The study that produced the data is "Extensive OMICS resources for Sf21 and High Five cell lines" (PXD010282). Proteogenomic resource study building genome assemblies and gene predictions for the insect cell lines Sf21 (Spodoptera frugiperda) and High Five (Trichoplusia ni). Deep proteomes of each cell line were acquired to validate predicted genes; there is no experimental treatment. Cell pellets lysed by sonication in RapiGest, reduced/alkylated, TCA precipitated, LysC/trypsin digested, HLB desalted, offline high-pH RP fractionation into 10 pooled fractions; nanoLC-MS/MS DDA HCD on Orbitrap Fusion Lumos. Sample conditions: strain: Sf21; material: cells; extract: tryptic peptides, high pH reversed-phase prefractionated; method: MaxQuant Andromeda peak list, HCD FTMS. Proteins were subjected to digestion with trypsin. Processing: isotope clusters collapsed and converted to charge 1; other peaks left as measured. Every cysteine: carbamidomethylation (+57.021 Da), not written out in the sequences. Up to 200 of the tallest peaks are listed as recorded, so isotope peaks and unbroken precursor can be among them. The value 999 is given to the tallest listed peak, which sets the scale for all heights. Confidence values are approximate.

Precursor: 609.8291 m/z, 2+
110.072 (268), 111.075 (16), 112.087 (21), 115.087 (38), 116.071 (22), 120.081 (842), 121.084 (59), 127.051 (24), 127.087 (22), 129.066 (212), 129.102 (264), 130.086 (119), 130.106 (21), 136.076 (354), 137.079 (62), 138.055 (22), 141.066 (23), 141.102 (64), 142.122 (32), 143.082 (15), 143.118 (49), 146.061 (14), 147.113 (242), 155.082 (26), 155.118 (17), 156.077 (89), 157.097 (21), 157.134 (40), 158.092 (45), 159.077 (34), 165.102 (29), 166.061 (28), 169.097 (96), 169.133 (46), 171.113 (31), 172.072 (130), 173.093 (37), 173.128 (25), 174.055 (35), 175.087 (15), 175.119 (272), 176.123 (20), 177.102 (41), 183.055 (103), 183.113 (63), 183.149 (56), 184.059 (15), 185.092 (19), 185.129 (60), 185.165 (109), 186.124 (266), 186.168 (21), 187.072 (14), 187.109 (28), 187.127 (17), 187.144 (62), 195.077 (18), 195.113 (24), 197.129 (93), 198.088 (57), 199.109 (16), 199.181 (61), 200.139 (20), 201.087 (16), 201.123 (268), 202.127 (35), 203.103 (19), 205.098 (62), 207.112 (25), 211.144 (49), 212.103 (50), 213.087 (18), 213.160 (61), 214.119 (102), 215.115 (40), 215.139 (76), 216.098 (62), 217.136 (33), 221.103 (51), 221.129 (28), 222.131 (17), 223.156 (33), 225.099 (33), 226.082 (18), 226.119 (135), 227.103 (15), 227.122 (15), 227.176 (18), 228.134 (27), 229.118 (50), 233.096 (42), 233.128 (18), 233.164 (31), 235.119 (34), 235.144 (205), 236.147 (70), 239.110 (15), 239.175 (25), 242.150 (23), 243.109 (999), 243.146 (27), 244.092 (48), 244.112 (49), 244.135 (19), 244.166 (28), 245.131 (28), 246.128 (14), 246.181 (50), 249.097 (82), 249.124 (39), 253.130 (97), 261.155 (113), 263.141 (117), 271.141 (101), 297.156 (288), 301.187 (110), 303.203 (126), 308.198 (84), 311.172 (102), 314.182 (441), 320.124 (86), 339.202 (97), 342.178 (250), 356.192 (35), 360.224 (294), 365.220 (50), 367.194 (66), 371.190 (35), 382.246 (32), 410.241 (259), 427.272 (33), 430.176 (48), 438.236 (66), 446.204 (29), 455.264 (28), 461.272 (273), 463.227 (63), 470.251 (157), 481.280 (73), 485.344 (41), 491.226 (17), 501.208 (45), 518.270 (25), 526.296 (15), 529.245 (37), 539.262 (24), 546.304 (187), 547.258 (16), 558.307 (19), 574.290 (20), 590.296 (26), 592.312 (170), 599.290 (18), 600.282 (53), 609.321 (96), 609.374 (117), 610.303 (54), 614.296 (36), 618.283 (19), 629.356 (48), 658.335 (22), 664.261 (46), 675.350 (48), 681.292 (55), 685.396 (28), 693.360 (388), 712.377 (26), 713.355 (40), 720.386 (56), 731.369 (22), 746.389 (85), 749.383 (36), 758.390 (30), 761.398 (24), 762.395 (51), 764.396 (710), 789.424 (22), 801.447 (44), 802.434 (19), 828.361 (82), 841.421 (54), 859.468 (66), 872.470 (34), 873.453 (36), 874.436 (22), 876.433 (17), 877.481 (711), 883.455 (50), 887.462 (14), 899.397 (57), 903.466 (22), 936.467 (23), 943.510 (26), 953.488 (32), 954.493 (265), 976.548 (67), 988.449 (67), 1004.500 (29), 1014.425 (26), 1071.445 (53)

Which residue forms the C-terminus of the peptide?
Lysine [K].

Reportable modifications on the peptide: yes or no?
Nope.

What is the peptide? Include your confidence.
AGNVLATMTGGVK [confident]

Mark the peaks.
[(129.066, "b2"), (129.102, "y1-H2O"), (130.086, "y1-NH3"), (130.106, "y1-H2O 13C"), (147.113, "y1"), (198.088, "internal TGG-H2O"), (214.119, "internal GGV"), (215.115, "a3"), (216.098, "internal TGG"), (225.099, "b3-H2O"), (226.082, "b3-NH3"), (243.109, "b3"), (244.112, "b3 13C"), (246.181, "y2"), (271.141, "internal GNV"), (303.203, "y3"), (314.182, "a4"), (342.178, "b4"), (360.224, "y4"), (438.236, "b5-NH3"), (455.264, "b5"), (461.272, "y5"), (526.296, "b6"), (592.312, "y6"), (675.350, "y7-H2O"), (693.360, "y7"), (746.389, "y8-H2O"), (758.390, "b8"), (764.396, "y8"), (841.421, "b9-H2O"), (859.468, "y9-H2O"), (877.481, "y9"), (976.548, "y10")]

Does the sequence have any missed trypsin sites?
It has none.

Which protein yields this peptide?
Serine/threonine-protein kinase 10 isoform X1 (LOC118278555, A0A9R0F5H2, Spodoptera frugiperda), residues 162 to 174 (shared; other genes: 4).